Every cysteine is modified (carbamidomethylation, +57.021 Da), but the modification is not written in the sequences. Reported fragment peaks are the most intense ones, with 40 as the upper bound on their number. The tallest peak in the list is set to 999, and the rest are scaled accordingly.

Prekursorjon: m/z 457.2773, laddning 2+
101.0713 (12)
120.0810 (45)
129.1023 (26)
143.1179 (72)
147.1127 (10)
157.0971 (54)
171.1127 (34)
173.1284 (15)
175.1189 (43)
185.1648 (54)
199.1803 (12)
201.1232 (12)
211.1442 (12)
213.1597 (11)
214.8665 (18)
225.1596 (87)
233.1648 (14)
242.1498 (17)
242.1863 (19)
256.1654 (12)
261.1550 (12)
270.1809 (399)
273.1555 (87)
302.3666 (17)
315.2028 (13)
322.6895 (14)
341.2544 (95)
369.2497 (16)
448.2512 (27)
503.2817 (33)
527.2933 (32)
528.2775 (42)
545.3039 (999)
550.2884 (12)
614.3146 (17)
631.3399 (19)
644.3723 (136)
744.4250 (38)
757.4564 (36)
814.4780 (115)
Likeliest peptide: VGLVPSSVR - 0.99
Modified residues: none
Chemical formula: C40H72N12O12
Theoretical neutral mass: 912.5393 Da
Error: +0.9 ppm
Share of listed intensity explained: 84%
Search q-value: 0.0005
Protein: Alanine dehydrogenase (ald, A0A131MLB3)
Organism: Legionella pneumophila
Precursor neutral mass: 912.540 Da
Stretches of unproven order: S6-V8
Labelled peaks:
a2 129.1023
int. GL-CO 143.1179
b2 157.0971
int. GL 171.1127
y1 175.1189
int. LV-CO 185.1648
int. LV 213.1597
a3 242.1863
b3 270.1809
y5 2+ 273.1555
y6 2+ 322.6895
a4 341.2544
b4 369.2497
y4 448.2512
y5-H2O 527.2933
y5-NH3 528.2775
y5 545.3039
y6 644.3723
y7 757.4564
y8 814.4780

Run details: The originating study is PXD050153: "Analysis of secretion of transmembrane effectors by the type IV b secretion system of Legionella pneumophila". Derived from Legionella pneumophila. Digestion: trypsin. Setup: Q Exactive, HCD.